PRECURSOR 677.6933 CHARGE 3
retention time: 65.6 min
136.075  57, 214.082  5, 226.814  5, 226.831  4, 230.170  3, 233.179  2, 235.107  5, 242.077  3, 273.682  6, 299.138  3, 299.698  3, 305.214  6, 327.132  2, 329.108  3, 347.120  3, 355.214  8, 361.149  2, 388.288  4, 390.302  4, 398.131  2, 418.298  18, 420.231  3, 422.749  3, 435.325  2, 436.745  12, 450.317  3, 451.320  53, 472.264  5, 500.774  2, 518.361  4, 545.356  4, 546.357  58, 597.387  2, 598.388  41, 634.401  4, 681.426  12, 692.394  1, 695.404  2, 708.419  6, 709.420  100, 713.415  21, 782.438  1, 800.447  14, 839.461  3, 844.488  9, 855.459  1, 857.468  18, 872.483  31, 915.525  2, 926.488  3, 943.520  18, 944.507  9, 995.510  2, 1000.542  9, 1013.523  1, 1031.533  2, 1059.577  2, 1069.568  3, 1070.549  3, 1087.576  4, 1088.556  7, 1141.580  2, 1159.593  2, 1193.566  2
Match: (tmtpro)-LQYYAGSSGSDFK(tmtpro)
Match probability: 99%
Modifications: a TMTpro tag on the N-terminus and a TMTpro tag on K13; Calculated monoisotopic mass: 2030.0606 Da; Mass error: -1.2 ppm
Annotation:
imm. Y: 136.075
internal-YA: 235.107
internal-YY-28: 299.138
y2(2+): 299.698
intact tag: 305.214
internal-YY: 327.132
internal-SGSD: 347.120
a1: 390.302
b1: 418.298
y5-18(2+): 420.231
y1: 451.320
a2: 518.361
b2: 546.357
y2: 598.388
a3: 681.426
b3-17: 692.394
y3-18: 695.404
b3: 709.420
y3: 713.415
y4-18: 782.438
y4: 800.447
y5-18: 839.461
a4: 844.488
b4-17: 855.459
y5: 857.468
b4: 872.483
a5: 915.525
b5-17: 926.488
b5: 943.520
y6: 944.507
b6: 1000.542
y7-18: 1013.523
y7: 1031.533
a7: 1059.577
b7-18: 1069.568
b7-17: 1070.549
b7: 1087.576
y8: 1088.556
y9-18: 1141.580
y9: 1159.593

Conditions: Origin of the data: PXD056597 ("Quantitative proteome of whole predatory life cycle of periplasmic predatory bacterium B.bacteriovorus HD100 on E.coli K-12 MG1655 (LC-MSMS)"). Sample from Bdellovibrio bacteriovorus HD100. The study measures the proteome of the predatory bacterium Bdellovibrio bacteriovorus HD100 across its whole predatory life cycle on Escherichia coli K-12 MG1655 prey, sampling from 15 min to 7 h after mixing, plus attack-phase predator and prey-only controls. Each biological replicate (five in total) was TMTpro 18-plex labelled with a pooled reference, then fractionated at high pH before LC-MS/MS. Experimental condition: strain: HD100 and K-12 MG1655; material: cell pellet; genotype: wild type; medium: Ca/HEPES buffer. Digestion was done with trypsin. Analysis was carried out on Orbitrap Fusion Lumos.